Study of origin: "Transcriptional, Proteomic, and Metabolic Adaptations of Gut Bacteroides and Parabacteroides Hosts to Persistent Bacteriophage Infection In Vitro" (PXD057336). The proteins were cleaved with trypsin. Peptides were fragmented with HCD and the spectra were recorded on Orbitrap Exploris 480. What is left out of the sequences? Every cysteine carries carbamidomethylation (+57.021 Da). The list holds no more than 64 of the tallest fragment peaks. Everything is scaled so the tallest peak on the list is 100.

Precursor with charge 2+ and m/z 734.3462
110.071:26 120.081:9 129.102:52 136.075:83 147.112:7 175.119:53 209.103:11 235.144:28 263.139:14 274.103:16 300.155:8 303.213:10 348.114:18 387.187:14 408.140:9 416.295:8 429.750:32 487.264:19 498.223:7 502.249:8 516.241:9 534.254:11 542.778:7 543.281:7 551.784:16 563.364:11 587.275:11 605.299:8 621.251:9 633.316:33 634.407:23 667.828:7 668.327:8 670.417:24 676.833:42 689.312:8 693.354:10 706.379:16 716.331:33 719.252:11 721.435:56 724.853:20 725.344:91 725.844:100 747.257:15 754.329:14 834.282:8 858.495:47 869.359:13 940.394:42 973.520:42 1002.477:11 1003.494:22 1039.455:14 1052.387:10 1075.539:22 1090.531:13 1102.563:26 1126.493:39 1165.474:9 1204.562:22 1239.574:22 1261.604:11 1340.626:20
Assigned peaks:
immonium H 110.071
immonium F 120.081
immonium Y 136.075
y1 175.119
y2 303.213
internal-YED 408.140
y3 416.295
y7++ 429.750
y8++ 487.264
y9-H2O++ 542.778
y9-H2O++ isotope 543.281
y9++ 551.784
y4 563.364
y10++ 633.316
y5 634.407
y11-H2O++ 667.828
y11-H2O++ isotope 668.327
y11++ 676.833
y6 721.435
precursor-H2O++ 725.344
precursor-H2O++ isotope 725.844
b6 747.257
b7 834.282
y7 858.495
y8 973.520
b9 1052.387
y9 1102.563
b10 1165.474
Peptide call: DSYEDHSAFLKR
Probability correct: 0.99
Mods: none; Chemical formula: C64H94N18O22; Calculated mass: 1466.6790 Da; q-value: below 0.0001; Residues the ladder does not order: none